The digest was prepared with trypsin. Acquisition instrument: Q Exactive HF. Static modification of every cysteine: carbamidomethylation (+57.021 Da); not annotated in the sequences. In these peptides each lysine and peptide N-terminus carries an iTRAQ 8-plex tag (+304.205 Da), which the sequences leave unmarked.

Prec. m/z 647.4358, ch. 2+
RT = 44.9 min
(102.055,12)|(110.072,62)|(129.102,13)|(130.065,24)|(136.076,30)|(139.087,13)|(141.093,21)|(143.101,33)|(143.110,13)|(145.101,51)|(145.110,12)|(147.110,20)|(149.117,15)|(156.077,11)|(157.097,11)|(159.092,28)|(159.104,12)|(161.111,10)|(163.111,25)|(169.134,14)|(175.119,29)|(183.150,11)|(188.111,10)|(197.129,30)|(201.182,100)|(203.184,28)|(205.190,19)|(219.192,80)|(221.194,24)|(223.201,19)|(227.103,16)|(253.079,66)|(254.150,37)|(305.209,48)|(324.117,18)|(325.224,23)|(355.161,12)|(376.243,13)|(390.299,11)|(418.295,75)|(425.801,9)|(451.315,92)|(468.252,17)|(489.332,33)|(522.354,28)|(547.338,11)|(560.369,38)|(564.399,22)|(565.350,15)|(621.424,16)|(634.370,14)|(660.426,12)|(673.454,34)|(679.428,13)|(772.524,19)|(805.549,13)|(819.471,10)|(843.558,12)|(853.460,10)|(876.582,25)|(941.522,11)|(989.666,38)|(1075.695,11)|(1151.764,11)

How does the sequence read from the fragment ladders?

The precursor ion at m/z 647.4358 carries charge 2+, so its neutral mass is 1292.857 Da.

y series (read from the C-terminus; start 19.018, water plus a proton):
y1 451.315: +432.297 = K(+304.21)
y2 522.354: +71.039 = A
y3 621.424: +99.070 = V
y5 805.549: +184.125 = possibly A + L/I (order not shown)
y6 876.582: +71.033 = A
MH+ exceeds the last y ion by 417.28, corresponding to L/I with the terminal +304.21

From the N-terminus, the b series, with one proton (1.007) as its origin:
b1 418.295: +417.288 = L/I with the terminal +304.21
b2 489.332: +71.037 = A
b3 560.369: +71.037 = A
b4 673.454: +113.085 = L/I
b5 772.524: +99.070 = V
b6 843.558: +71.034 = A
What remains between the final b ion and the whole peptide (MH+, less water)? 432.30 = K(+304.21)

Spectrum assigned to LAALVAK (calc. 1292.864 Da). The masses do not tell L from I, so that choice is not read from the ladders.

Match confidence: 0.98
Peak identities: 390.299 a(1); 418.295 b(1); 451.315 y(1); 489.332 b(2); 522.354 y(2); 560.369 b(3); 621.424 y(3); 673.454 b(4); 772.524 b(5); 805.549 y(5); 843.558 b(6); 876.582 y(6)